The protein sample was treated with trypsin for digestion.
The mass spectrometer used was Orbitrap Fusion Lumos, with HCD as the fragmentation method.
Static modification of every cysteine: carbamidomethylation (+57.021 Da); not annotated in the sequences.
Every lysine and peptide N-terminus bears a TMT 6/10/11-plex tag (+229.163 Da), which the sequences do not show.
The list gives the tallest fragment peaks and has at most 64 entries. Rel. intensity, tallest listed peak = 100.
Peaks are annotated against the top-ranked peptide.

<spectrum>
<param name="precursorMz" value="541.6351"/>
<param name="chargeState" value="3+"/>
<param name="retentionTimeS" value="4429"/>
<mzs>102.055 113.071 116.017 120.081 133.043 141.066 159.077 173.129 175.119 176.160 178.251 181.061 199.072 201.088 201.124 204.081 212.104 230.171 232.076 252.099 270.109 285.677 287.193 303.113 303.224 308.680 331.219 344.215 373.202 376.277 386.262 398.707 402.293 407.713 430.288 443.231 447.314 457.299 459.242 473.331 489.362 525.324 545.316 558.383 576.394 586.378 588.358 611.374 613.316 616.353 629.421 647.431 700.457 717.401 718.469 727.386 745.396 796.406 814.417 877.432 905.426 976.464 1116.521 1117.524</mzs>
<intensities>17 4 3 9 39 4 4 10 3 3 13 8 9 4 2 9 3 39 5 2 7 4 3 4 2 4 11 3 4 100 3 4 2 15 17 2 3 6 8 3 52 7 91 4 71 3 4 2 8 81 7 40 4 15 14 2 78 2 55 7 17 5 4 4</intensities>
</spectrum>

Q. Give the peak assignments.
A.
ion	m/z
imm. E	102.055
imm. C(cam)	133.043
internal AS-18	141.066
internal AS	159.077
internal SL-28	173.129
internal AE	201.088
internal SL	201.124
internal CA-28	204.081
tag ion	230.171
internal CA	232.076
internal CAA	303.113
a1	303.224
b1	331.219
y1	376.277
a2	402.293
b2	430.288
y2	489.362
b3	545.316
y3-18	558.383
y3	576.394
a4	588.358
b4	616.353
y4-18	629.421
y4	647.431
y5-18	700.457
a5	717.401
y5	718.469
b5-18	727.386
b5	745.396
a6	877.432
b6	905.426
b7	976.464
b9-18	1116.521
b9-18 isotope	1117.524

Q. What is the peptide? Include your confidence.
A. TVDAECAASLK [0.99]

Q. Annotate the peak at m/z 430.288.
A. Peak m/z 430.288 -> b2: the first 2 residues (TV), charge 1+.